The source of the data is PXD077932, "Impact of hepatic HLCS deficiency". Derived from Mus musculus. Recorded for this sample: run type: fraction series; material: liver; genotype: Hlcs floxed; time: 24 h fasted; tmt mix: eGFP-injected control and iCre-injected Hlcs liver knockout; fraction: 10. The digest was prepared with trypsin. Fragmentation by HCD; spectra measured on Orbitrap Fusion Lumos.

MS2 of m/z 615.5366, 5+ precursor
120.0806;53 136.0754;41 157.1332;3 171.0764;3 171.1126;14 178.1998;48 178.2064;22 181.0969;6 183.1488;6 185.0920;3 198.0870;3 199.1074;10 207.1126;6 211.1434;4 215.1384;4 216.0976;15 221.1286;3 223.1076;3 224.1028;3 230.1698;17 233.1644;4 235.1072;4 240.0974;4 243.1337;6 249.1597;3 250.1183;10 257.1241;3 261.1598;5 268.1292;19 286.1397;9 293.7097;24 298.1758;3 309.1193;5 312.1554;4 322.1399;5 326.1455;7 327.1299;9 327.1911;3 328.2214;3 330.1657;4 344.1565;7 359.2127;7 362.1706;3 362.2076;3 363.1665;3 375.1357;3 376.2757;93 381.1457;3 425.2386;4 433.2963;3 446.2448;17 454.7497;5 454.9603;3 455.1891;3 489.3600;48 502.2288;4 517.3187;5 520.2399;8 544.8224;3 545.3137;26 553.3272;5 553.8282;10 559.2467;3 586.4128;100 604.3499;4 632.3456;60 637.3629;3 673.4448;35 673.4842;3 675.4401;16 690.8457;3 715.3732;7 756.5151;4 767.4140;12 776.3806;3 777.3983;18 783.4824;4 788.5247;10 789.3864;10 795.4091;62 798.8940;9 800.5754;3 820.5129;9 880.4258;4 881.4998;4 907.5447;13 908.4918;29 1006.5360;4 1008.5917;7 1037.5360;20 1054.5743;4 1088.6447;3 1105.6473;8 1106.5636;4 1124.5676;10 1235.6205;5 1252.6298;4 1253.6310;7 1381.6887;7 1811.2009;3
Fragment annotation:
mz,ion
120.08,imm. F
136.08,imm. Y
171.11,int. PT-CO
181.10,int. PT-H2O
183.15,int. IP-CO
185.09,int. SP
198.09,int. SQ-H2O
199.11,int. PT
207.11,int. SF-CO
211.14,int. IP
215.14,int. LE-CO
216.10,int. SQ
230.17,intact tag
233.16,int. FL-CO
235.11,int. SF
243.13,int. LE
257.12,int. QQ
261.16,int. FL
268.13,int. PTS-H2O
286.14,int. PTS
293.71,y_3^2
298.18,int. SPL
312.16,int. LES-H2O
322.14,int. SFS
326.15,int. SQQ-H2O
328.22,y_4-H2O^2
330.17,int. LES
344.16,int. SQQ
359.21,b_1
362.21,int. TFL
363.17,int. NTF
376.28,y_1
446.24,b_2
489.36,y_2
517.32,a_3
520.24,int. PTSFS
545.31,b_3
553.33,y_8^2
586.41,y_3
604.35,a_4
632.35,b_4
673.44,y_4
767.41,a_5
777.40,b_5-H2O
795.41,b_5
820.51,y_5
907.54,y_6
908.49,b_6
1008.59,y_7
1037.54,b_7
1105.65,y_8
1106.56,b_8-H2O
1124.57,b_8
1252.63,b_9
Best candidate: [TMT6plex]-ESVSYLESQQNTFLIPTSFSPLK[TMT6plex] - 99%
PTMs: a TMT 6/10/11-plex tag on the N-terminus and a TMT 6/10/11-plex tag on K23
Elemental formula: C135[13C]8H223N29[15N]2O43
Cleavages seen: 17 of 22
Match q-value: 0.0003
Protein: Protein NipSnap homolog 3B (Nipsnap3b, Q9CQE1)
Residues: 225-247